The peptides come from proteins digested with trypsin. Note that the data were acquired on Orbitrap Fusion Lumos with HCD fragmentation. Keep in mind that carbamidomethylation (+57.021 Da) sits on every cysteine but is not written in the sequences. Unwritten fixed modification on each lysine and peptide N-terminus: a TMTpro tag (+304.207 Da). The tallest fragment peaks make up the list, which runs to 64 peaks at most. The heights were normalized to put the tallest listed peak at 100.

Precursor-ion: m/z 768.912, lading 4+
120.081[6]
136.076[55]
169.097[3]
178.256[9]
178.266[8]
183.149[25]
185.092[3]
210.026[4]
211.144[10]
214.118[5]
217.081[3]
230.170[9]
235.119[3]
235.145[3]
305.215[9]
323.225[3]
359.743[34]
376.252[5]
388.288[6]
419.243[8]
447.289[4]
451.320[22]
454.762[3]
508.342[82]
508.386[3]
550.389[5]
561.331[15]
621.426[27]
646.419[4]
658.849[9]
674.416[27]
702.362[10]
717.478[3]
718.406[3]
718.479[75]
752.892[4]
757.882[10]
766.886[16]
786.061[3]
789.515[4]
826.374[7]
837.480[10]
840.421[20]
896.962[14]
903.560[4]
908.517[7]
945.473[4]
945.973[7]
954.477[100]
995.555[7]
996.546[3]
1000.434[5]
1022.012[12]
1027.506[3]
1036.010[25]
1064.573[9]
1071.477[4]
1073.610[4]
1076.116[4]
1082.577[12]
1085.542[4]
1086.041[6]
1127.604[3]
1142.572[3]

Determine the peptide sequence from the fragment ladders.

The precursor sits at m/z 768.912 with charge 4+, so the neutral mass is 3071.619 Da.

For the y series, read from the C-terminus and start from water plus a proton (19.018):
y1 451.320: +432.302 = K(+304.21)
y2 508.342: +57.022 = G
y3 621.426: +113.084 = L/I
y4 718.479: +97.053 = P
y5 789.515: +71.036 = A
y6 903.560: +114.045 = N
Spacing between the final y ion and MH+: 2169.07 = a stretch of undetermined residues

b series, read from the N-terminus, starting from a proton (1.007):
b1 376.252: +375.245 = A with the terminal +304.21
b2 447.289: +71.037 = A
b3 561.331: +114.042 = N
b4 674.416: +113.085 = L/I
b5 837.480: +163.064 = Y
b6 908.517: +71.037 = A
b7 995.555: +87.038 = S
b8 1082.577: +87.022 = S

The complement of y 903.560 lies 1087.50 from b 1082.577: a stretch of undetermined residues

That gives AANLYASS(1087.50 Da)NAPLGK; these steps do not settle the rest. I and L are not distinguished.

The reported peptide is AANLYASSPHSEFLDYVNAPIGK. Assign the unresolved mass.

- PHSEFLDYV: calculated 1087.497, observed 1087.50
Total: 3071.621 Da calculated, 3071.619 Da from the precursor.

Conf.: 99%
Annotated peaks: 120.081 immonium F, 136.076 immonium Y, 169.097 internal AP, 183.149 internal PI-CO, 185.092 internal SP, 211.144 internal PI, 214.118 internal VN, 217.081 internal SE, 235.119 internal PH, 305.215 cleaved tag, 359.743 y4++, 376.252 b1+, 447.289 b2+, 451.320 y1+, 508.342 y2+, 561.331 b3+, 621.426 y3+, 646.419 a4+, 658.849 b10++, 674.416 b4+, 702.362 b11++, 718.479 y4+, 757.882 b12-H2O++, 766.886 b12++, 789.515 y5+, 837.480 b5+, 840.421 b13++, 896.962 b14++, 903.560 y6+, 908.517 b6+, 945.473 b15-H2O++, 945.973 b15-H2O++ isotope, 954.477 b15++, 995.555 b7+, 1036.010 b16++, 1064.573 b8-H2O+, 1082.577 b8+, 1085.542 b17++, 1086.041 b17++ isotope, 1142.572 b18++